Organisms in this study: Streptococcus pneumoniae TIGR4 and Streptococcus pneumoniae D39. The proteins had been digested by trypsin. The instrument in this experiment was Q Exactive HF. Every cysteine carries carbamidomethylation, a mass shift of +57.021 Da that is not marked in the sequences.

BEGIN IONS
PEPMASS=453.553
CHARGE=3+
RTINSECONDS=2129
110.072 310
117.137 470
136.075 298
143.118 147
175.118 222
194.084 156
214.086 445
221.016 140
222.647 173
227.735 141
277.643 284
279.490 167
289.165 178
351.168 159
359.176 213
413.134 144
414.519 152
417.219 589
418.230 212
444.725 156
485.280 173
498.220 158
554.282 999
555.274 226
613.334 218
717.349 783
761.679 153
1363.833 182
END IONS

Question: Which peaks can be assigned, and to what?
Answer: 175.118: y1 | 289.165: y2 | 417.219: y3 | 554.282: y4 | 277.643: y4²⁺ | 717.349: y5 | 359.176: y5²⁺ | 110.072: H immonium | 136.075: Y immonium

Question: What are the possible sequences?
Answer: VQEDGLYHQNR
Probability: 0.99

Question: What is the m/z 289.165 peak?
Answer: mz=289.165; ion=y2; description=the last 2 residues (NR), charge 1+